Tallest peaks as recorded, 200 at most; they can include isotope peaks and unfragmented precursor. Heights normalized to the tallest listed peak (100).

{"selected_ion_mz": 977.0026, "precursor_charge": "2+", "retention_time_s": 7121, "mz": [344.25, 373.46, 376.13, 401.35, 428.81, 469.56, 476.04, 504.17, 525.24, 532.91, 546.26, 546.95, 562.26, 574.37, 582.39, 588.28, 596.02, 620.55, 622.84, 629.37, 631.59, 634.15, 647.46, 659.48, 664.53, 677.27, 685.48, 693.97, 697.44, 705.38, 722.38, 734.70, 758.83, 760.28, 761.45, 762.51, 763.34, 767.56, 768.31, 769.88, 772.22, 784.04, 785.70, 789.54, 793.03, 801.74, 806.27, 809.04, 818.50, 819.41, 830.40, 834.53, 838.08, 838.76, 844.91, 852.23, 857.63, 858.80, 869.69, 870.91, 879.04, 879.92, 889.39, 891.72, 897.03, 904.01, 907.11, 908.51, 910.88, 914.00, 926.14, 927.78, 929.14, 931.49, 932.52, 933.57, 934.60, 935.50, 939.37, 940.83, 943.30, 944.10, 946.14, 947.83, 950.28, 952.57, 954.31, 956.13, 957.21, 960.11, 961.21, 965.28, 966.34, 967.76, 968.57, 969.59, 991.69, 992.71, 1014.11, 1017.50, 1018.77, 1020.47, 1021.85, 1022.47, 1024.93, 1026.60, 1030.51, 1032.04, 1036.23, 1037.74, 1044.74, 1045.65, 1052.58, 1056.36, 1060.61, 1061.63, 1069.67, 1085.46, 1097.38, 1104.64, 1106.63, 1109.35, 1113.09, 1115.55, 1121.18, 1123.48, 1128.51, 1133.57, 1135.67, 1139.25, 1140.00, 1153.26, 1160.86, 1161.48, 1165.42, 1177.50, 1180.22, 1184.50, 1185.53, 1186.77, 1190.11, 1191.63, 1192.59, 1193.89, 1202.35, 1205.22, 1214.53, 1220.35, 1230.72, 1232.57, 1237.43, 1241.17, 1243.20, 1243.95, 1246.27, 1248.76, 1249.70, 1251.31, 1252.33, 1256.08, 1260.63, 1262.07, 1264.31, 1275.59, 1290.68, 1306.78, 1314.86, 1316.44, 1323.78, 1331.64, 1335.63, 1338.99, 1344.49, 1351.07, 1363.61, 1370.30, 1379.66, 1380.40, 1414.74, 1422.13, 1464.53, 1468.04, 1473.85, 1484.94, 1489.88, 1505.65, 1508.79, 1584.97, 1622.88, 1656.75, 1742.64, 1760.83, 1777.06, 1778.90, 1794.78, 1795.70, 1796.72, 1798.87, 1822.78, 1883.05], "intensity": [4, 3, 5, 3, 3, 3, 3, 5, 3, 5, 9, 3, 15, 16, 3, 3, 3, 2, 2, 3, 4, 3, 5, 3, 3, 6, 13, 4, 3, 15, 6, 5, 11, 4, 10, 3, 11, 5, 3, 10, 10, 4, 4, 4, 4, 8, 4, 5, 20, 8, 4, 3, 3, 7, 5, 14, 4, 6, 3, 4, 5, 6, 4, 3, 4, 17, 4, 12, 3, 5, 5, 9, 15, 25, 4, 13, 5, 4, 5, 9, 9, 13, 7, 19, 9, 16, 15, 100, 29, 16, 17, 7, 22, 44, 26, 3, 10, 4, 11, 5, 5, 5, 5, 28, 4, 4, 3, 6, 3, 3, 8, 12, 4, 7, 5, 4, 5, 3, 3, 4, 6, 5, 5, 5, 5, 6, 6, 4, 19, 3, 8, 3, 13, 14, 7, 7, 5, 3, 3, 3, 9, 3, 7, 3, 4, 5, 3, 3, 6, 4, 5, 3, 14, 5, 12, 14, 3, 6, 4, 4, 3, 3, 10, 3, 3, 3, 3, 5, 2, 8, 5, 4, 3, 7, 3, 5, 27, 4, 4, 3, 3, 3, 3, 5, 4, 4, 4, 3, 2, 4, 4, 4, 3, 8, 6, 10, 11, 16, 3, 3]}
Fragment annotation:
- a3, 546.26
- b3, 574.37
- y6-H2O, 629.37
- y6, 647.46
- b4, 705.38
- y7, 761.45
- y7 iso1, 762.51
- b5, 818.50
- b5 iso1, 819.41
- y8, 908.51
- b6, 931.49
- b6 iso1, 932.52
- precursor-H2O 2+, 967.76
- y9, 1022.47
- b7, 1045.65
- y10, 1135.67
- b8, 1192.59
- y11-H2O, 1230.72
- y11, 1248.76
- y11 iso1, 1249.70
- b9, 1306.78
- y12, 1379.66
- y13, 1508.79
- y14, 1622.88
- b14, 1778.90
Rank 1: (+229.16)-TNEMLLNFNNLSSAR (99%)
Formula: C80[13C]4H138N23[15N]O27S | Calculated mass: 1951.9989 Da | Mass error: -4.2 ppm | Matched intensity: 21% | Backbone bonds with an ion: 10 of 14 | Residues whose order the peaks leave open: N10-A14

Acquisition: In terms of species, the sample is from Homo sapiens. Proteins were cut into peptides with trypsin. Instrument = Orbitrap Fusion Lumos; fragmentation = CID. Fragment m/z values are accurate only to about 0.5.